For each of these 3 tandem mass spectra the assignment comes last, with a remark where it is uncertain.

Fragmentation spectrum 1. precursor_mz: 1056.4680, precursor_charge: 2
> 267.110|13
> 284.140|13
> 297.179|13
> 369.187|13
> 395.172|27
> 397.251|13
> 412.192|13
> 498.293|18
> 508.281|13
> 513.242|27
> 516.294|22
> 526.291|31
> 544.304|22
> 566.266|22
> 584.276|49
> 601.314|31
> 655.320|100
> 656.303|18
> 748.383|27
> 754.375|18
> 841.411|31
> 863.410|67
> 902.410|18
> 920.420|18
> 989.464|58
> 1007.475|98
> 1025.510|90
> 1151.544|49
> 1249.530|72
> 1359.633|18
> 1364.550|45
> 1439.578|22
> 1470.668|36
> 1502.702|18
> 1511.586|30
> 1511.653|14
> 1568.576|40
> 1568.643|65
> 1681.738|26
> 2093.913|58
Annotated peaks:
y2	284.140
y3	412.192
y4	513.242
y5	584.276
y6	655.320
y7	754.375
y8	841.411
y10	1025.510
y12	1249.530
y13	1364.550
y14	1511.586
y15	1568.643
y16	1681.738
b5	544.304
b6	601.314
b7	748.383
b8	863.410
b9	920.420
y2-NH3	267.110
y3-NH3	395.172
y5-H2O	566.266
y12-H3PO4	1151.544
y15-H3PO4	1470.668
b5-H2O	526.291
b9-H2O	902.410
b10-H3PO4	989.464
b14-H3PO4	1359.633
b14-H2O	1439.578
a5	516.294
parent-H3PO4^2	1007.475
Potential peptides:
#1 TLESLGFDGS[Phospho]PSSVAATQQH (fairly confident)
Calculated monoisotopic mass: 2110.9208 Da
Precursor error: +0.3 ppm
Cleavages seen: 14 of 19

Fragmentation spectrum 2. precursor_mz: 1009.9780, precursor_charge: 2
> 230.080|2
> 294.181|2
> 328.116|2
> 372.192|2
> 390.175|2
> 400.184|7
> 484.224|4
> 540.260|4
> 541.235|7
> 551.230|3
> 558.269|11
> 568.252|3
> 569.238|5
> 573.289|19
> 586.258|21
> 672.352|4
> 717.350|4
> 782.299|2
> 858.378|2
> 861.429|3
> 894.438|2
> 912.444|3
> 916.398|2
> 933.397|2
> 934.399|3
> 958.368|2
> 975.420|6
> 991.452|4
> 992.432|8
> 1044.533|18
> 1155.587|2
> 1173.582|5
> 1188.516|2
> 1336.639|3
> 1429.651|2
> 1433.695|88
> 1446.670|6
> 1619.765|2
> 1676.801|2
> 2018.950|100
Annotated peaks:
y5	573.289
y6	672.352
y9	1044.533
y10	1173.582
y11	1336.639
y12	1433.695
y12^2	717.350
y13	1619.765
y14	1676.801
b2	230.080
b4	400.184
b5	586.258
b8	975.420
b12	1446.670
b5-H2O	568.252
b5-NH3	569.238
b12-NH3	1429.651
a4	372.192
a5	558.269
parent	2018.950
PDD internal	328.116
Potential peptides:
#1 NN[Deamidated]LGWPYEPFQVPDDVK (fairly confident)
#2 N[Deamidated]NLGWPYEPFQVPDDVK (doubtful)
Calculated monoisotopic mass: 2017.9422 Da
Precursor error: -0.4 ppm
Cleavages seen: 9 of 16
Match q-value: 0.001

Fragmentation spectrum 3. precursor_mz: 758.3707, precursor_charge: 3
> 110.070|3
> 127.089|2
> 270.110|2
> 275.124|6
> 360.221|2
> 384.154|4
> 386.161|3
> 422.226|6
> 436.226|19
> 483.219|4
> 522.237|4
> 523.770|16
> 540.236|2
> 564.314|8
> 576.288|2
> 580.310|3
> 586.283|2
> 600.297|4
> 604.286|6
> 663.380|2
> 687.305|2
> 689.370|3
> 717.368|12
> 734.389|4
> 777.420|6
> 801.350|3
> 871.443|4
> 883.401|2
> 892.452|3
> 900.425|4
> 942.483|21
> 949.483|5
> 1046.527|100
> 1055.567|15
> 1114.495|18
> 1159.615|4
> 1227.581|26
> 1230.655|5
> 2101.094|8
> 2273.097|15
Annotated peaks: -
Potential peptides: no confident match

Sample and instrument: The sample material stems from Arabidopsis thaliana. The enzyme used for digestion was trypsin. Analysis was carried out on TripleTOF 5600.